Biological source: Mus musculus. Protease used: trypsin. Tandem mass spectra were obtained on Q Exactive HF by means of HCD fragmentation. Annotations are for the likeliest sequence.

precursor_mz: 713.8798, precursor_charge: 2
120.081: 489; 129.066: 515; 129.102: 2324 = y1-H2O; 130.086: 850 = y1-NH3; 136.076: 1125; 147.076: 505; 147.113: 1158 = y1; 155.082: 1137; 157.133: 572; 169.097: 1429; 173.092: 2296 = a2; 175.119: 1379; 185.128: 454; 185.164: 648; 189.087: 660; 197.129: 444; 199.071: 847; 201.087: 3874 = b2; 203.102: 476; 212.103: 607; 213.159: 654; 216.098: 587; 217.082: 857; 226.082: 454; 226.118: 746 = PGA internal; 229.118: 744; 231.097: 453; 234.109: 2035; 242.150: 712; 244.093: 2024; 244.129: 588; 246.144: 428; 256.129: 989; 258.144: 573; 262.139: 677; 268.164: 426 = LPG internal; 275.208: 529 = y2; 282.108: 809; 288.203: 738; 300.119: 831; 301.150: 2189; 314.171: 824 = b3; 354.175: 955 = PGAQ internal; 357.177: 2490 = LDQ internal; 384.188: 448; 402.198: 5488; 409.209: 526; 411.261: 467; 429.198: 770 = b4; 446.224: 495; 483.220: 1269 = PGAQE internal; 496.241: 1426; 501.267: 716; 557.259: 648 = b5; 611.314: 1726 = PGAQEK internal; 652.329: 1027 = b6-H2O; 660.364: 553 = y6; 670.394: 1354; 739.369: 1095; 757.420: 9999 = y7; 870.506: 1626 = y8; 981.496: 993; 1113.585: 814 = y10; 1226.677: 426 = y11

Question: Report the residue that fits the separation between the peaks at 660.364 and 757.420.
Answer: The observed gap, 97.056, agrees with the residue mass of proline (P), 97.053.

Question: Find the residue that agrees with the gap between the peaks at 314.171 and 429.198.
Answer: The gap equals 115.027 and corresponds to aspartate (D), which has a residue mass of 115.027.

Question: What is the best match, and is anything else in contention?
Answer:
  AELDQLPGAQEKK 99%

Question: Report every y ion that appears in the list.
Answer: y1, y2, y6, y7, y8, y10 and y11.

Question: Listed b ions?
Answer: b2, b3, b4 and b5.

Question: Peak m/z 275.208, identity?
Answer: Peak m/z 275.208 -> y2: the last 2 residues (KK), charge 1+.

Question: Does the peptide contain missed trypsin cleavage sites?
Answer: Uncut after K12; total 1.